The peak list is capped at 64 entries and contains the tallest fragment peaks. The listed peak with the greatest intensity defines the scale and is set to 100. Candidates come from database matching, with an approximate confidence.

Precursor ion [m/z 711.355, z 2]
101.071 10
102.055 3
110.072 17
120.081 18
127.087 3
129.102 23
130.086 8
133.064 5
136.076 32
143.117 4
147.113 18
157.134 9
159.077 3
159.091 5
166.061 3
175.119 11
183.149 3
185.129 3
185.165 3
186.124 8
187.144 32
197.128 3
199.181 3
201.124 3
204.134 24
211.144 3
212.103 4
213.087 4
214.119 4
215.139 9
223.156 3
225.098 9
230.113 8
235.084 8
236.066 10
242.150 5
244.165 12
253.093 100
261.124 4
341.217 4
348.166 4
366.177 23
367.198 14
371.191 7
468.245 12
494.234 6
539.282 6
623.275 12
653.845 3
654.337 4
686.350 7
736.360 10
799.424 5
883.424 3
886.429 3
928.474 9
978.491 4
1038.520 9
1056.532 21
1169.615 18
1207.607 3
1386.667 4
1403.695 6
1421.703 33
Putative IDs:
* DHIQEIFATYGK (99%)
Calculated monoisotopic mass: 1420.6987 Da; Share of listed intensity explained: 73%; Order taken from the database: none
Annotation: [(101.071, "imm Q"), (102.055, "imm E"), (110.072, "imm H"), (120.081, "imm F"), (129.102, "y1-H2O"), (130.086, "y1-NH3"), (136.076, "imm Y"), (147.113, "y1"), (186.124, "y2-H2O"), (204.134, "y2"), (225.098, "a2"), (235.084, "b2-H2O"), (242.150, "int(IQ)"), (253.093, "b2"), (348.166, "b3-H2O"), (366.177, "b3"), (367.198, "y3"), (371.191, "int(IQE)"), (468.245, "y4"), (494.234, "b4"), (539.282, "y5"), (623.275, "b5"), (653.845, "y11++"), (686.350, "y6"), (736.360, "b6"), (799.424, "y7"), (883.424, "b7"), (928.474, "y8"), (1038.520, "y9-H2O"), (1056.532, "y9"), (1169.615, "y10"), (1421.703, "prec")]

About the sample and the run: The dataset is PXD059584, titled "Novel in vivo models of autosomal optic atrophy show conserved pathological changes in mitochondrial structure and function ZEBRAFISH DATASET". Sample from Danio rerio. Digestion of the proteins employed trypsin. Analysis was carried out on Q Exactive. Fragment peaks have been charge-reduced to 1+ wherever their charge could be determined.